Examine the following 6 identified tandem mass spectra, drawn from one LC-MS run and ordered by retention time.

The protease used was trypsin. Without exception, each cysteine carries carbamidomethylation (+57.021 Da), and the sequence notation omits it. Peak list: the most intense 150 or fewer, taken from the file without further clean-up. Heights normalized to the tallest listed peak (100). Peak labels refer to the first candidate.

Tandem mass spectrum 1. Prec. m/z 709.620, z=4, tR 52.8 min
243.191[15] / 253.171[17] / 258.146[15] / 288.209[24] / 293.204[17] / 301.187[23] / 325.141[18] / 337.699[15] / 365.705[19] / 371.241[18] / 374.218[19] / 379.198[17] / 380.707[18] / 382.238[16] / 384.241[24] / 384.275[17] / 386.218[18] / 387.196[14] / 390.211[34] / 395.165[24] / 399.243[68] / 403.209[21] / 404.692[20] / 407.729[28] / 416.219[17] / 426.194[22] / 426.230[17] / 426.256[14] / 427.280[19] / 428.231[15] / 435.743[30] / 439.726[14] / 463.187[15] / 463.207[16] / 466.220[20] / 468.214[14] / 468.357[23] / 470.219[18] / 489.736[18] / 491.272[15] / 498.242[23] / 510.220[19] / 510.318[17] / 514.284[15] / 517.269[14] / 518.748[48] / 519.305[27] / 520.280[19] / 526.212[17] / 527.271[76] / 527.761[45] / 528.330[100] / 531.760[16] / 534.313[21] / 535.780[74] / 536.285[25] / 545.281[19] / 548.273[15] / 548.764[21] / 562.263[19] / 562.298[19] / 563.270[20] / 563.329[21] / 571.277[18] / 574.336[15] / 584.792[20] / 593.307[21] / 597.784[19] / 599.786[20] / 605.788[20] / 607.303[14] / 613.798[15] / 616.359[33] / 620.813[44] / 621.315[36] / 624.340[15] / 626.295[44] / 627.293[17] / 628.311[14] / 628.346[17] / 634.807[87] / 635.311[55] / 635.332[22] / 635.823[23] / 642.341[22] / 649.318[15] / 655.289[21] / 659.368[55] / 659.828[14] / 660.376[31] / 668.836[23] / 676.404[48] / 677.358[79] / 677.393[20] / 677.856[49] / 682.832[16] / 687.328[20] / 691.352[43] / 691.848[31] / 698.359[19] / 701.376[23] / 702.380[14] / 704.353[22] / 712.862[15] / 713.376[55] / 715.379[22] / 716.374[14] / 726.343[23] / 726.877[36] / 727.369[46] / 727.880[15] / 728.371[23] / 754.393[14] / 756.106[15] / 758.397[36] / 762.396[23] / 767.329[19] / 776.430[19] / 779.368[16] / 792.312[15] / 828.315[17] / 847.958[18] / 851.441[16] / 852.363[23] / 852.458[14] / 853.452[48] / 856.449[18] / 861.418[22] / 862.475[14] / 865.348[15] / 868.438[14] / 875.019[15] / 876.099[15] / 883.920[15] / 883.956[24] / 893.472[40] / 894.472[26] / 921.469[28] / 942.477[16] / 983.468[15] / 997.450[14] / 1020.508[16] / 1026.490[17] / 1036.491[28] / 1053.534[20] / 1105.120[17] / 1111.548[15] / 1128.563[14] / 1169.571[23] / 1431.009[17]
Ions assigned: y(2) +LR 288.209, y(5) +MTR 676.404, y(7)++ +GH 435.743, y(9)++ +AE 535.780, y(10)++ +D 593.307, b(3) +RLE 399.243, b(4) +Y 562.298, b(11)++ 634.807, b(12)++ +L 691.352, b(13)++ +A 726.877, y(3)-NH3 427.280, y(4)-NH3 528.330, y(5)-NH3 659.368, y(7)-H2O 852.458, y(7)-NH3 853.452, y(9)-NH3 1053.534, y(9)-NH3++ 527.271, y(10)-NH3++ 584.792, y(21)-H2O++ 1128.563, b(2)-NH3 253.171, b(4)-NH3 545.281, b(5)-NH3 701.376, b(6)-NH3 758.397, b(7)-NH3 921.469, b(8)-NH3 1036.491, b(8)-NH3++ 518.748, b(9)-NH3++ 562.263, b(10)-NH3++ 597.784, b(11)-NH3++ 626.295, b(12)-NH3++ 682.832, a(3) 371.241, y(9)++ 13C 536.285, b(11)++ 13C 635.311, y(5)-NH3 13C 660.376, b(12)++ 13C 691.848, b(5)-NH3 13C 702.380
Potential peptides:
#1 RLEYRGYDSAGLAVVDAEGHMTRLR	fairly confident
Chemical formula: C121H195N39O38S
Calculated mass: 2834.4246 Da
Observed mass: 2834.451 Da
Residues the ladder does not order: R1-E3, R5-G11, A17-E18, G19-H20, M21-R23, L24-R25

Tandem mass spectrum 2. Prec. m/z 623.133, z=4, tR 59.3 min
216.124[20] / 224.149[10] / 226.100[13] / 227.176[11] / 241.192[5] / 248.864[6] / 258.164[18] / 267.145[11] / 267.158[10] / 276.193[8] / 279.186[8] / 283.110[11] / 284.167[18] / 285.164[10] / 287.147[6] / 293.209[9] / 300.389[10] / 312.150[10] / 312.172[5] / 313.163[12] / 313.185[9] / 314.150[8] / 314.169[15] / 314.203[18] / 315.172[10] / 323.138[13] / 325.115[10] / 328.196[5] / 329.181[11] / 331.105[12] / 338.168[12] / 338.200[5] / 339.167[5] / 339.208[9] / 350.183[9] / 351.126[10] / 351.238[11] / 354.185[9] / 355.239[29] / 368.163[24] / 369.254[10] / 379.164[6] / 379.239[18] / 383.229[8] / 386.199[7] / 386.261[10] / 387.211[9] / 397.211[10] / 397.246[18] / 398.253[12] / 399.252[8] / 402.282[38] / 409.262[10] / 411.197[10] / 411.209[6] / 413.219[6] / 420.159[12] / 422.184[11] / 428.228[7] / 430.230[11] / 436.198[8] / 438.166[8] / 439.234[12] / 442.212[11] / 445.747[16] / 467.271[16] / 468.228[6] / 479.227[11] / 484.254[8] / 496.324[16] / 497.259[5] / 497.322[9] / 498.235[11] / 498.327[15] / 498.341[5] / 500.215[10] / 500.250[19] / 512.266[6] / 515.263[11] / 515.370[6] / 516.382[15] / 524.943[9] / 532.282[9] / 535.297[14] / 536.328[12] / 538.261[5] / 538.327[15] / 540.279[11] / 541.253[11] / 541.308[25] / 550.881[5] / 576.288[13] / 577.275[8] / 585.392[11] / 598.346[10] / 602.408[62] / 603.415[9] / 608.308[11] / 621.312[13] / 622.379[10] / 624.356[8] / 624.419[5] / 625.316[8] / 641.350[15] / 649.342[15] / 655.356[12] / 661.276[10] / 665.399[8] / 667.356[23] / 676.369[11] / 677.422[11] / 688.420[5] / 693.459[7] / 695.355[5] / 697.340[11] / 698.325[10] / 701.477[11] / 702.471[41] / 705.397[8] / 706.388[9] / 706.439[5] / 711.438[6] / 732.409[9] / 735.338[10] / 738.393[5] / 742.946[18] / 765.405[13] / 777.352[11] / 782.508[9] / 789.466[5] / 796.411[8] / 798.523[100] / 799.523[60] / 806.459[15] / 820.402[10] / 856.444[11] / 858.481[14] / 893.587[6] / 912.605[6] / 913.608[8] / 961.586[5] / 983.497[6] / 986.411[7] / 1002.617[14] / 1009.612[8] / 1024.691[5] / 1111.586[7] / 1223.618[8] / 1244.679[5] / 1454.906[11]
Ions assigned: y(3) +VKR 402.282, y(4) +L 515.370, y(5) +S 602.408, y(6) +V 701.477, y(6)++ 351.238, y(7) +P 798.523, y(9) +LL 1024.691, b(2) +LL 227.176, b(3) +Q 355.239, y(4)-NH3 498.341, y(8)-H2O 893.587, b(5)-NH3 538.327, b(6)-H2O 665.399, y(5) 13C 603.415, y(7) 13C 799.523
Potential peptides:
#1 LLQLSQGQAVKGNQLLPVSLVKR	fairly confident
Chemical formula: C111H197N33O31
Calculated mass: 2488.4853 Da
Observed mass: 2488.503 Da
Residues the ladder does not order: L4-Q14, V21-R23

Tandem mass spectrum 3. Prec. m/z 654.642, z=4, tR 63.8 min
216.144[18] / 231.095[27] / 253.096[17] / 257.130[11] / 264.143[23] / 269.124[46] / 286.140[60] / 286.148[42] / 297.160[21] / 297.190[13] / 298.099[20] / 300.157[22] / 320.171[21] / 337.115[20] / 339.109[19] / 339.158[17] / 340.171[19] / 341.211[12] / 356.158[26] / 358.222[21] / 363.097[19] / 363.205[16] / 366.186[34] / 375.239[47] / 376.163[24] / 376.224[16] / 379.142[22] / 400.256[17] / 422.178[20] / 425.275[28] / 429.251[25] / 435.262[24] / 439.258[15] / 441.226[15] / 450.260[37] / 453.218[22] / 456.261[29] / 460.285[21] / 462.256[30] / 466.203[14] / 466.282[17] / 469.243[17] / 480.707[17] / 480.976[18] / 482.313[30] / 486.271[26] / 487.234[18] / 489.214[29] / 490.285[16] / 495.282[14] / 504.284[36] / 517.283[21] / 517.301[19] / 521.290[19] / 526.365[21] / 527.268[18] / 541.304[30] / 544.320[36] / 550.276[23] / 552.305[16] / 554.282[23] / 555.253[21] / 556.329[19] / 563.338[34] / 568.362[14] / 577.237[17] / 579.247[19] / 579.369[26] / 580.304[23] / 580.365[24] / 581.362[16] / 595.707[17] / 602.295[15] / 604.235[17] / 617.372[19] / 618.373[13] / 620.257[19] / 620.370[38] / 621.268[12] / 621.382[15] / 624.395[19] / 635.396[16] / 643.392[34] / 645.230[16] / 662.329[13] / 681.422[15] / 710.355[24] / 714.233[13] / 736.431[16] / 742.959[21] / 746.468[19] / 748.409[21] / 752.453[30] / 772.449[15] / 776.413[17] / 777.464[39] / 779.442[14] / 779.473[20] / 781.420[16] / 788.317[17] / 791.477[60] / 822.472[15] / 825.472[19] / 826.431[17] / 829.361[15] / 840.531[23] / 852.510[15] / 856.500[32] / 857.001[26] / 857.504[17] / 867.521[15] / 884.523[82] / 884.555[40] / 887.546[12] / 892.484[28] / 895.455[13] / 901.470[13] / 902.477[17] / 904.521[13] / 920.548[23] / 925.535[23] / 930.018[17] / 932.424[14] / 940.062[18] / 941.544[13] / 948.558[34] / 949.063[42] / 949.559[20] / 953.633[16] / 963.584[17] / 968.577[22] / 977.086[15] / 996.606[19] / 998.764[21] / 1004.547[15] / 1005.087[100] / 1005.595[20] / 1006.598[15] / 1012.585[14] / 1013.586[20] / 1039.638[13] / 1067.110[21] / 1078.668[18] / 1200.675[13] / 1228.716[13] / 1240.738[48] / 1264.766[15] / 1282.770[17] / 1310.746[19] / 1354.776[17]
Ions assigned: y(3) +LSR 375.239, y(4) +E 504.284, y(5) +L 617.372, y(8) +PGI 884.523, y(11) +SRL 1240.738, y(14)++ +VLE 791.477, y(17)++ +GKE 948.558, y(18)++ +L 1005.087, b(7) 777.464, y(4)-H2O 486.271, y(10)-H2O++ 568.362, y(17)-NH3++ 940.062, y(18)-NH3++ 996.606, b(8)-H2O 887.546, y(5) 13C 618.373, y(17)++ 13C 949.063, y(17)++ 13C2 949.559, y(18)++ 13C 1005.595
Potential peptides:
#1 LKLDHLGKEVLESRLPGILELSR	fairly confident
Chemical formula: C117H203N33O34
Calculated mass: 2614.5170 Da
Observed mass: 2614.539 Da
Residues the ladder does not order: L1-H5, K8-E9, V10-E12, S13-L15, P16-I18, L21-R23

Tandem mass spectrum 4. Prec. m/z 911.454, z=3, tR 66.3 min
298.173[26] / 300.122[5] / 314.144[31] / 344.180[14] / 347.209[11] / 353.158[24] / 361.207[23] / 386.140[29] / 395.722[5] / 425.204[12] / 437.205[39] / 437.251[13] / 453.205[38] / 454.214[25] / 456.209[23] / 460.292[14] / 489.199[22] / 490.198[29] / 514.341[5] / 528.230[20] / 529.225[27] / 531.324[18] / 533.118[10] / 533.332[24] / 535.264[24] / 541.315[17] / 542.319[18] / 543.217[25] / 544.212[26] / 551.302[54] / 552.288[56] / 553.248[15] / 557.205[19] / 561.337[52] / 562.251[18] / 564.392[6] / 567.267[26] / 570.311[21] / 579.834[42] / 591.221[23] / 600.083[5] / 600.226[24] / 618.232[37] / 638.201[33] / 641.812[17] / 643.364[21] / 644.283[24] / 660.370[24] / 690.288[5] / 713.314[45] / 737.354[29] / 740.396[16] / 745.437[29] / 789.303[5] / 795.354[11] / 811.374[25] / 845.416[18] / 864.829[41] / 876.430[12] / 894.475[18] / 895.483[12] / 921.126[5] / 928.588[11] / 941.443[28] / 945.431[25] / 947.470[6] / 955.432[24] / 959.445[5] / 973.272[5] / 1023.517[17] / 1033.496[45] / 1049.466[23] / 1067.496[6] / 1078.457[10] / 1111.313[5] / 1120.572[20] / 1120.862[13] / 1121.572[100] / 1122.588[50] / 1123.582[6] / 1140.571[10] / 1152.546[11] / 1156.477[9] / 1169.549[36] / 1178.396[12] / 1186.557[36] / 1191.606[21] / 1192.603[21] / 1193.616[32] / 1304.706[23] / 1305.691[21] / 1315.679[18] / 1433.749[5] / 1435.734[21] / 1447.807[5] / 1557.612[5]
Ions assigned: y(3) +ATR 347.209, y(4) +I 460.292, y(5) +A 531.324, y(6) +E 660.370, y(8) +YA 894.475, y(9) +E 1023.517, y(10) +P 1120.572, y(11) +A 1191.606, y(12) +L 1304.706, y(13) +E 1433.749, b(3) +QNA 314.144, b(12) 1186.557, b(4)-H2O 353.158, b(5)-NH3 453.205, b(6)-H2O 551.302, b(6)-NH3 552.288, b(8)-NH3 737.354, b(11)-H2O 1067.496, y(8) 13C 895.483, y(11) 13C 1192.603
Potential peptides:
#1 QNAGVVGQDSETIELAPEYAEAIATR	fairly confident
Chemical formula: C116H186N32O44
Calculated mass: 2731.3301 Da
Observed mass: 2731.340 Da
Residues the ladder does not order: Q1-A3, G4-T12, Y19-A20, A24-R26

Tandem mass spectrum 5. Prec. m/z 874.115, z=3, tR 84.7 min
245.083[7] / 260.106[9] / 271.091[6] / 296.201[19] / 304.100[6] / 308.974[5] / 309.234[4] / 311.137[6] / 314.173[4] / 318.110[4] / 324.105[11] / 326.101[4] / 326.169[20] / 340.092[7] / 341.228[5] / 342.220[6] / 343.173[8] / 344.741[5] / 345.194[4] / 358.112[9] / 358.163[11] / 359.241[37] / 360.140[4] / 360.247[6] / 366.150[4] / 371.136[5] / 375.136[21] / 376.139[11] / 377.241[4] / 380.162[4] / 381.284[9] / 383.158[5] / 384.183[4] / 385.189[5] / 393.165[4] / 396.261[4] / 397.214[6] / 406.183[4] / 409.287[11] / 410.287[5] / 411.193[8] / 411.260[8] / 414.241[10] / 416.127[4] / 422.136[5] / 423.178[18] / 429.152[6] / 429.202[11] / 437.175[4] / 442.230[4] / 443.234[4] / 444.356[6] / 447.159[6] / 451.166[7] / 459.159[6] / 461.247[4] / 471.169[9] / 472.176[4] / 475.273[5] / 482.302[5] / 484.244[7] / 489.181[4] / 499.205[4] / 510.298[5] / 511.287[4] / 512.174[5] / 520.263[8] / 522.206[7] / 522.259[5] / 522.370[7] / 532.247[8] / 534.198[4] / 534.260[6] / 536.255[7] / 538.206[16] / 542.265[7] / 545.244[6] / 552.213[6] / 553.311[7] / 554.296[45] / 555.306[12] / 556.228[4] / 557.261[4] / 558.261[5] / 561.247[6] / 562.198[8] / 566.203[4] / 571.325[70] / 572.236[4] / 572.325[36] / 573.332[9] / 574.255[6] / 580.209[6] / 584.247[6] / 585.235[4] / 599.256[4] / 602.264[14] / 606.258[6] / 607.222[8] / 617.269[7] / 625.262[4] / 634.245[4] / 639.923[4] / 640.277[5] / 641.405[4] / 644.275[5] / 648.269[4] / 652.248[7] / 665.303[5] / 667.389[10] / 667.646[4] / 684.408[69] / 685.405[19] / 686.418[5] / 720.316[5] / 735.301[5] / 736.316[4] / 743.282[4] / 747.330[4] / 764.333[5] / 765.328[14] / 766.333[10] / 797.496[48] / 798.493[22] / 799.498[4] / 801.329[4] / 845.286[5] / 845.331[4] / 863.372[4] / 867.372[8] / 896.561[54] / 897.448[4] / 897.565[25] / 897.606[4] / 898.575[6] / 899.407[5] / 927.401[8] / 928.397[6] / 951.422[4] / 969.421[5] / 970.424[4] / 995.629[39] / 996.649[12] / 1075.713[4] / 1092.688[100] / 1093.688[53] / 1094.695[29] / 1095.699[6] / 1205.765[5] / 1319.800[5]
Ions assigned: y(3) +LAR 359.241, y(5) +PD 571.325, y(6) +L 684.408, y(7) +L 797.496, y(8) +V 896.561, y(9) +V 995.629, y(10) +P 1092.688, y(11) +L 1205.765, y(12) +N 1319.800, b(3) +ALE 314.173, b(4) +D 429.202, b(6) +MG 617.269, b(7) +F 764.333, b(8) +Y 927.401, y(3)-NH3 342.220, y(5)-H2O 553.311, y(5)-NH3 554.296, y(6)-NH3 667.389, b(4)-H2O 411.193, b(6)-H2O 599.256, a(8) 899.407, internal-CV 260.106, internal-PVV 296.201, internal-DMG 304.100, internal-YC 324.105, internal-LED 358.163, internal-CVD 375.136, internal-PDLA 397.214, internal-LPVV 409.287, internal-VDNL 442.230, internal-DMGF 451.166, internal-CVDN 489.181, internal-MGFY 499.205, internal-PVVLL 522.370, y(3) 13C 360.247, internal-CVD 13C 376.139, internal-LPVV 13C 410.287, y(5) 13C 572.325, y(5) 13C2 573.332, y(6) 13C 685.405, y(7) 13C 798.493, y(7) 13C2 799.498, y(8) 13C 897.565, y(8) 13C2 898.575, b(8) 13C 928.397, y(10) 13C 1093.688, y(10) 13C2 1094.695, y(10) 13C3 1095.699
Potential peptides:
#1 ALEDMGFYCVDNLPVVLLPDLAR	confident
Chemical formula: C118H186N28O35S2
Calculated mass: 2619.3077 Da
Observed mass: 2619.323 Da
Residues the ladder does not order: A1-E3, M5-G6, C9-D11, P19-D20, L21-R23

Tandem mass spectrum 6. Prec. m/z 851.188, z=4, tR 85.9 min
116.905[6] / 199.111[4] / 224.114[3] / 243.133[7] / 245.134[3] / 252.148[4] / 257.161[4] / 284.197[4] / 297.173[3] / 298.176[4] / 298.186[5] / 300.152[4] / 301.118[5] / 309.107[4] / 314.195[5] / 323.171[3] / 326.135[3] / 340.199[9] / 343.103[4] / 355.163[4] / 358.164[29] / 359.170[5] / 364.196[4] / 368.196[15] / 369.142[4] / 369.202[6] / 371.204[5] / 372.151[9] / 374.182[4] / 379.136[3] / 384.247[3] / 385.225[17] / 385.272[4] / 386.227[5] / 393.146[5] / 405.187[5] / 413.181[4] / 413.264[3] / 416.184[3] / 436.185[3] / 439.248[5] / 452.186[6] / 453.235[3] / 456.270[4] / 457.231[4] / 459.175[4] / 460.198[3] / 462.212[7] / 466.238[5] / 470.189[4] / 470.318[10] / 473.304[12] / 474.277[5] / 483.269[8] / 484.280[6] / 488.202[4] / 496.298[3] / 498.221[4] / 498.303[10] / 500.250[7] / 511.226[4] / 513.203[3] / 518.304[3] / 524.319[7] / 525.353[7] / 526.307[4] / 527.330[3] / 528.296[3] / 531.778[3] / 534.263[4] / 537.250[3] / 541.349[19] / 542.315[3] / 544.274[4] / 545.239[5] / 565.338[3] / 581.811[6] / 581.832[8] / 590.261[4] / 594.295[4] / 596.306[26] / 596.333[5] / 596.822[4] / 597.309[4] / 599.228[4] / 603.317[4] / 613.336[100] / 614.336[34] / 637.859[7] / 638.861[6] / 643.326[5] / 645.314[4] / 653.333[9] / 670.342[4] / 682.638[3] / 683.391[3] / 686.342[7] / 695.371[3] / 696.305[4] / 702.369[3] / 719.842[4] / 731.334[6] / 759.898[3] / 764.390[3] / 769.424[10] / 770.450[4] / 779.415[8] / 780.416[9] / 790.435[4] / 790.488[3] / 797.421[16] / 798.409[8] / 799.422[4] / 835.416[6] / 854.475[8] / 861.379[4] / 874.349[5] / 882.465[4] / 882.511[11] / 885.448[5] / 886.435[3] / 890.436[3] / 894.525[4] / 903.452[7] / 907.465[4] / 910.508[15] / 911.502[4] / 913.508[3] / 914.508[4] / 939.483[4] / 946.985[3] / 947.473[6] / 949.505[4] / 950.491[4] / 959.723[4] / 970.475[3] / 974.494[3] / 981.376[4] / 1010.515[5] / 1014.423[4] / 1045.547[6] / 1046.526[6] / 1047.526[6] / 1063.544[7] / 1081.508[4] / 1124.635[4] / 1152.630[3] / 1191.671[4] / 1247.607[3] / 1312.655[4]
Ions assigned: y(4) 473.304, y(6) +ND 702.369, y(10)++ 531.778, y(12)++ +LV 637.859, y(13)++ +D 695.371, y(14)++ +E 759.898, y(18)++ 1010.515, b(3) +RVE 385.225, b(4) +I 498.303, b(5) +D 613.336, b(7) +PS 797.421, b(8) +L 910.508, b(10) +LE 1152.630, y(2)-NH3 314.195, y(4)-NH3 456.270, y(8)-NH3 903.452, y(9)-NH3 974.494, y(10)-NH3 1045.547, b(3)-NH3 368.196, b(5)-NH3 596.306, b(7)-H2O 779.415, a(7) 769.424, a(8) 882.511, a(10) 1124.635, internal-NDA 301.118, internal-EID 358.164, internal-VEID 457.231, internal-EDDK 488.202, internal-EID 13C 359.170, b(3)-NH3 13C 369.202, b(3) 13C 386.227, b(5)-NH3 13C 597.309, b(5) 13C 614.336
Potential peptides:
#1 RVEIDPSLLEDDKEMLEDLVAAAFNDAARR	fairly confident
Chemical formula: C145H237N41O51S
Calculated mass: 3400.6933 Da
Observed mass: 3400.723 Da
Residues the ladder does not order: R1-E3, P6-S7, L9-E10, K13-L16, L19-V20, A21-F24, N25-D26, A27-R30